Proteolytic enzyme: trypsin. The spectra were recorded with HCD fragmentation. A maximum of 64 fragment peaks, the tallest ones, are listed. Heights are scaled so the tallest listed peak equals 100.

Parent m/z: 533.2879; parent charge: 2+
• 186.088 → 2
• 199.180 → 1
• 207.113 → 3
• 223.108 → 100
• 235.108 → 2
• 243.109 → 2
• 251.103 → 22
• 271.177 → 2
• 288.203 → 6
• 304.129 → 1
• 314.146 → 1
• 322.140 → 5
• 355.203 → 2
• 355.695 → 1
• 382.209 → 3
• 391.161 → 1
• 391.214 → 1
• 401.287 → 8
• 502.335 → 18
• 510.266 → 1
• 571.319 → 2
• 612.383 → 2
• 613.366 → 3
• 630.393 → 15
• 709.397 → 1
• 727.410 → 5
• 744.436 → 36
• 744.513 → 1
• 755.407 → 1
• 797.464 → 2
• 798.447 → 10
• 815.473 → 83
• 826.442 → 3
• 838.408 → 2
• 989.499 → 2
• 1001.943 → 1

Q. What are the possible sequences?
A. SYANQTLLR
ID confidence: 0.99

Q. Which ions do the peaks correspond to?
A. int AN = 186.09, int YA-CO = 207.11, a2 = 223.11, int YA = 235.11, int NQ = 243.11, b2 = 251.10, y2-NH3 = 271.18, y2 = 288.20, b3-H2O = 304.13, int ANQ = 314.15, b3 = 322.14, y3 = 401.29, y4 = 502.34, y5-H2O = 612.38, y5-NH3 = 613.37, y5 = 630.39, y6-NH3 = 727.41, y6 = 744.44, y7-H2O = 797.46, y7-NH3 = 798.45, y7 = 815.47

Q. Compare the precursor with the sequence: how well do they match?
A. Against the calculated m/z of 533.2880, the error is -0.2 ppm.

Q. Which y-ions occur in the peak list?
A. y2, y3, y4, y5, y6 and y7.

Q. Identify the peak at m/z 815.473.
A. The peak at m/z 815.473 is assigned to y7, which represents the last 7 residues (ANQTLLR), charge 1+.